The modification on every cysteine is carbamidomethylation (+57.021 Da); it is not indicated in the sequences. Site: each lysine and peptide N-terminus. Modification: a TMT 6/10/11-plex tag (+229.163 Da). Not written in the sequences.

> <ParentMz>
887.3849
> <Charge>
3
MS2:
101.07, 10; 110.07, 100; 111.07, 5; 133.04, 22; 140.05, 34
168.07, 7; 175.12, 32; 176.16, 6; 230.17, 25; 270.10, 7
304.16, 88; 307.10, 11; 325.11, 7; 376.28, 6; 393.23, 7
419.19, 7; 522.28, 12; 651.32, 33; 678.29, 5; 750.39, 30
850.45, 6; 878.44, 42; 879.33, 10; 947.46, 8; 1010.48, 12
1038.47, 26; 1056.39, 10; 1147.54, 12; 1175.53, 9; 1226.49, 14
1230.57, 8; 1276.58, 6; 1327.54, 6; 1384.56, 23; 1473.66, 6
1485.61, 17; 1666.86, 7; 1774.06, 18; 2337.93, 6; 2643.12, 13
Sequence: YEEVQCHTGTGLCW(+31.99)CVDER (probable)
Modified residues: dioxidation on W14 | Elemental formula: C107[13C]4H167N30[15N]O39S3 | Calculated mass: 2659.1304 Da | Precursor error: +0.9 ppm | Backbone bonds with an ion: 15 of 18 | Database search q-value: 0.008 | Source protein: Thyroglobulin type-1 domain-containing protein (NEMVEDRAFT_v1g85342, A7RL43) | Position in protein: 83-101 | Measured neutral mass: 2659.133 Da
Annotated peaks:
y_1	175.12
y_2	304.16
y_3	419.19
y_5	678.29
y_7	1056.39
y_9	1226.49
y_10	1327.54
y_11	1384.56
y_12	1485.61
b_1	393.23
b_2	522.28
b_3	651.32
b_4	750.39
b_5	878.44
b_6	1038.47
b_7	1175.53
b_8	1276.58
y_6-NH3	879.33
b_11-H2O	1473.66
a_5	850.45
a_6	1010.48
a_7	1147.54
Imm-Q	101.07
Imm-H	110.07
Imm-C(cam)	133.04
whole tag	230.17
Imm-H iso1	111.07

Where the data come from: The material is from Nematostella vectensis. The sample: material: decellularized mesoglea (extracellular matrix). The protease used was trypsin. Instrument for these spectra: Q Exactive.